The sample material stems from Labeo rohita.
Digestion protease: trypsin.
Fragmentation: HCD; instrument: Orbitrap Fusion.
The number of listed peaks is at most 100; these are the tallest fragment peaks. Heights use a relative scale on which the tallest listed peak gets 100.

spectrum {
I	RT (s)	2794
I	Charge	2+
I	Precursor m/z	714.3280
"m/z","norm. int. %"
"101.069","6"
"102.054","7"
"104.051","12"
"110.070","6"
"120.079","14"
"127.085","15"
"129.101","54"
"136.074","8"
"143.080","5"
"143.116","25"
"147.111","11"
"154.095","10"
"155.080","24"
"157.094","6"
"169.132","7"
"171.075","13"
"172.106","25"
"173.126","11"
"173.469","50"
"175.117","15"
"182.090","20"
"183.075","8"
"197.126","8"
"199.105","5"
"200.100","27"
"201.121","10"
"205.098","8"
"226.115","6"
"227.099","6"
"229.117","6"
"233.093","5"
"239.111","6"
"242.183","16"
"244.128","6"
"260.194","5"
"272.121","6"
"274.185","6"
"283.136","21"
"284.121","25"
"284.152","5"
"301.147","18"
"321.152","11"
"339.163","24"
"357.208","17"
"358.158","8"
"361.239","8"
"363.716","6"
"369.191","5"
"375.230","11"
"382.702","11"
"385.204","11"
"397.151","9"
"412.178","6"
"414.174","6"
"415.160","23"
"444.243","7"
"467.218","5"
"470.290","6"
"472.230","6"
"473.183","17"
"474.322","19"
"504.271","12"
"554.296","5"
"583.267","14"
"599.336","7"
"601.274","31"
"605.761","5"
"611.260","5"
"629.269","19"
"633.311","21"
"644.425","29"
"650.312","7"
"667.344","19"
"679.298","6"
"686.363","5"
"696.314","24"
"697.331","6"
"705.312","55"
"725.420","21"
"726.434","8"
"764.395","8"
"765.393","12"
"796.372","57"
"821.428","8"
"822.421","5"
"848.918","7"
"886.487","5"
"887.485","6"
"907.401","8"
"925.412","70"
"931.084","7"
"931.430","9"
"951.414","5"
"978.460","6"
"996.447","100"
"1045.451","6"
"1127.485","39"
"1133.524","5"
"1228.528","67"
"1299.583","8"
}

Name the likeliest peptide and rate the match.
QATMAEYEETVR
Certainty: confident
Could also be: n/a

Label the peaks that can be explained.
a1: 101.069
E immonium: 102.054
M immonium: 104.051
Y immonium: 136.074
a2: 172.106
internal TV-CO: 173.126
y1: 175.117
b2-H2O: 182.090
b2-NH3: 183.075
b2: 200.100
internal TV: 201.121
internal TM-CO: 205.098
internal TM: 233.093
y2: 274.185
b3-H2O: 283.136
b3-NH3: 284.121
b3: 301.147
y3: 375.230
b4-H2O: 414.174
b4-NH3: 415.160
y4: 504.271
y10-H2O^2: 605.761
y5: 633.311
p-H2O^2: 705.312
y6: 796.372
y7-H2O: 907.401
y7: 925.412
y8: 996.447
y9: 1127.485
y10: 1228.528

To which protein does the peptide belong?
Alpha-aminoadipic semialdehyde dehydrogenase (H4Q32_024149, A0ABQ8KYT1), residues 213 to 224; number of other genes with the same peptide: 1.

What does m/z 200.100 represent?
Ion: b2. m/z: 200.100. Corresponds to the first 2 residues (QA), charge 1+.